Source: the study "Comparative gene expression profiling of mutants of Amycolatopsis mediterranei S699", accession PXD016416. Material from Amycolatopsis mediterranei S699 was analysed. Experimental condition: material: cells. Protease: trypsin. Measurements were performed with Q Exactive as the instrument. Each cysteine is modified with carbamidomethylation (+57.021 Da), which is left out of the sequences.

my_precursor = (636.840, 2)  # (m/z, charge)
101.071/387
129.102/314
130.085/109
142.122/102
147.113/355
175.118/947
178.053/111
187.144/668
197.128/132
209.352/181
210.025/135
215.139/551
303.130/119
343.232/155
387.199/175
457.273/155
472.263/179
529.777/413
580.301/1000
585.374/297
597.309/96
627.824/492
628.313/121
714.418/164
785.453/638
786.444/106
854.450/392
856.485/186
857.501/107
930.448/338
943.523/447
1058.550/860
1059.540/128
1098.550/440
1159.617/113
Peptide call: ITDSAAEKNPVK - 0.90
Mods: none
Elemental formula: C54H93N15O20
Calculated monoisotopic mass: 1271.6721 Da
Explained intensity: 63%
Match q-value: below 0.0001
Source protein: Oxppcycle protein (RAM_14255, A0A9R0U838)
Precursor neutral mass: 1271.665 Da
Residues the ladder does not order: P10-V11
Peak labels:
101.071/387 = ?
129.102/314 = y(1)-18
130.085/109 = y(1)-17
142.122/102 = ?
147.113/355 = y(1)
175.118/947 = ?
178.053/111 = ?
187.144/668 = a(2)
197.128/132 = b(2)-18
209.352/181 = ?
210.025/135 = ?
215.139/551 = b(2)
303.130/119 = ?
343.232/155 = y(3)
387.199/175 = ?
457.273/155 = y(4)
472.263/179 = y(9)^2
529.777/413 = y(10)^2
580.301/1000 = y(11)^2
585.374/297 = y(5)
597.309/96 = ?
627.824/492 = ?
628.313/121 = ?
714.418/164 = y(6)
785.453/638 = y(7)
786.444/106 = ?
854.450/392 = ?
856.485/186 = y(8)
857.501/107 = ?
930.448/338 = b(9)
943.523/447 = y(9)
1058.550/860 = y(10)
1059.540/128 = ?
1098.550/440 = ?
1159.617/113 = ?